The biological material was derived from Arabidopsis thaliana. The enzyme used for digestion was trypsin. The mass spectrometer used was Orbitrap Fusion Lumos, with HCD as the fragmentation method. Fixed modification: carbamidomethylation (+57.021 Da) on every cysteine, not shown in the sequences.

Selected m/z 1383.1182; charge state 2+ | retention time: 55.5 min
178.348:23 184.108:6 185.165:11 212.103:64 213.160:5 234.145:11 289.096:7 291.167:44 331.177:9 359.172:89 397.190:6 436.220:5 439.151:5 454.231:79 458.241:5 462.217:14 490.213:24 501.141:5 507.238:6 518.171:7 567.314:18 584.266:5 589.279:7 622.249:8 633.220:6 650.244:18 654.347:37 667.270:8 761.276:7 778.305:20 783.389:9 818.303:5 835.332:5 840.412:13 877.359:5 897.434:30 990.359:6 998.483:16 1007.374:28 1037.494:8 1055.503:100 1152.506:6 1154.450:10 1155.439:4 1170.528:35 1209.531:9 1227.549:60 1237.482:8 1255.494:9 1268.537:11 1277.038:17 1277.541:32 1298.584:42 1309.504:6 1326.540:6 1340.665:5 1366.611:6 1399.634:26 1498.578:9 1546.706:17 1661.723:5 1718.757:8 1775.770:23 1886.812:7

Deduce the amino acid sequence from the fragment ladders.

The neutral mass calculated from the precursor m/z 1383.1182 and charge 2+ is 2764.222 Da.

y ions, from the C-terminus, starting at water plus a proton (19.018):
y2 234.145: +215.127 = a gap that fits K + S (order open)
y3 291.167: +57.022 = G
y4 454.231: +163.064 = Y
y5 567.314: +113.083 = L/I
y6 654.347: +87.033 = S
y7 783.389: +129.042 = E
y8 840.412: +57.023 = G
y9 897.434: +57.022 = G
y10 998.483: +101.049 = T
y11 1055.503: +57.020 = G
y12 1170.528: +115.025 = tentatively D
y13 1227.549: +57.021 = G
y14 1298.584: +71.035 = A
y15 1399.634: +101.050 = T
y16 1546.706: +147.072 = F
y17 1661.723: +115.017 = D
y18 1718.757: +57.034 = G
y19 1775.770: +57.013 = G
Taking the last y ion from MH+ leaves 989.46 = a gap (residues unknown)

Combined: [989.46 Da]GGDFTAG[115.025 Da]GTGGESLYG[215.127 Da]. These steps give only the mass of each gap. L stands for leucine or isoleucine, which have the same mass.

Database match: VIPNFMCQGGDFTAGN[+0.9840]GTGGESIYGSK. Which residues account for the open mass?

- VIPNFMC[+57.0215]Q: calculated 989.446, observed 989.46
- N[+0.9840]: calculated 115.027, observed 115.025
- SK: calculated 215.127, observed 215.127
Whole peptide: calculated 2764.211 Da, measured 2764.222.

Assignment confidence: almost certain
Fragment annotation: [(184.11, "int. PN-CO"), (185.17, "a2"), (212.10, "int. PN"), (213.16, "b2"), (234.15, "y2"), (289.10, "int. CQ"), (291.17, "y3"), (359.17, "int. PNF"), (436.22, "y4-H2O"), (439.15, "int. FMC"), (454.23, "y4"), (490.21, "int. PNFM"), (567.31, "y5"), (650.24, "int. PNFMC"), (654.35, "y6"), (778.31, "int. PNFMCQ"), (783.39, "y7"), (840.41, "y8"), (897.43, "y9"), (998.48, "y10"), (1037.49, "y11-H2O"), (1055.50, "y11"), (1170.53, "y12"), (1209.53, "y13-H2O"), (1227.55, "y13"), (1268.54, "y25-NH3++"), (1277.04, "y25++"), (1277.54, "y25++ isotope"), (1298.58, "y14"), (1399.63, "y15"), (1546.71, "y16"), (1661.72, "y17"), (1718.76, "y18"), (1775.77, "y19"), (1886.81, "y20-NH3")]